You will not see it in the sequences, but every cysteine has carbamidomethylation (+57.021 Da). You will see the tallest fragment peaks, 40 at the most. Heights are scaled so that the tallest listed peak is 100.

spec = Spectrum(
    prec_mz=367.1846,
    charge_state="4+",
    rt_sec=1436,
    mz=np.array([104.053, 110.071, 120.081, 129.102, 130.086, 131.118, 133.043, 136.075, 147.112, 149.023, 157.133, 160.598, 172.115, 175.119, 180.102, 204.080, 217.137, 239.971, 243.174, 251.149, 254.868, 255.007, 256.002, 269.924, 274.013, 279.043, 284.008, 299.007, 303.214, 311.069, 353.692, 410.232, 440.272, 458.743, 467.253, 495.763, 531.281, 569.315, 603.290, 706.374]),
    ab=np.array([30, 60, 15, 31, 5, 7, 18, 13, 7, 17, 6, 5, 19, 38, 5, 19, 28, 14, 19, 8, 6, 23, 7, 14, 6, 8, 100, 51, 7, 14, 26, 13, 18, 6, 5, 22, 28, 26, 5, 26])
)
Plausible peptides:
- MLCAGNLHEHKR | near certain
Molecular formula: C60H100N22O17S2
Calculated monoisotopic mass: 1464.7078 Da
Mass error: +1.0 ppm
Share of listed intensity explained: 46%
Species: Homo sapiens
Stretches of unproven order: M1-C3
Assignments: [(175.119, "y1"), (303.214, "y2"), (440.272, "y3"), (569.315, "y4"), (706.374, "y5"), (353.692, "y5²⁺"), (410.232, "y6²⁺"), (467.253, "y7²⁺"), (495.763, "y8²⁺"), (531.281, "y9²⁺"), (458.743, "y7-NH3²⁺"), (217.137, "a2"), (251.149, "LH internal"), (104.053, "immonium M"), (110.071, "immonium H"), (133.043, "immonium C(cam)")]

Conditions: Sample origin: Homo sapiens. The sample: material: ejaculated spermatozoa. Digestion: trypsin. Fragmentation = HCD.